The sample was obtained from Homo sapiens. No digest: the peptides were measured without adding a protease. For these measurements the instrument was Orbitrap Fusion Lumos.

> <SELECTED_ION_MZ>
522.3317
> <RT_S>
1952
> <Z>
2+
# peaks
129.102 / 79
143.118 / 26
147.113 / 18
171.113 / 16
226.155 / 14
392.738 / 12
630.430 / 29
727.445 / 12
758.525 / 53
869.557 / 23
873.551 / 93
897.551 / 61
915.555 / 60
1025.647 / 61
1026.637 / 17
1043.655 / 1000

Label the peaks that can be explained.
m/z 147.113: y1 +K
m/z 630.430: y5
m/z 758.525: y6 +K
m/z 873.551: y7 +D
m/z 171.113: b2 +GL
m/z 392.738: b7²⁺
m/z 897.551: b8 +L
m/z 129.102: y1-H2O
m/z 143.118: a2
m/z 869.557: a8
m/z 1043.655: precursor

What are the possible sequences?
{"GLDKTRLLK": "99%"}

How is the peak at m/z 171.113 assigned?
Ion: b2. m/z: 171.113. Corresponds to the first 2 residues (GL), charge 1+.

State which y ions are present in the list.
y1, y5, y6 and y7.

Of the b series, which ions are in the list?
b2, b7 and b8.

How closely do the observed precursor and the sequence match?
Referenced to the computed m/z of 522.3322, the error is -1.0 ppm.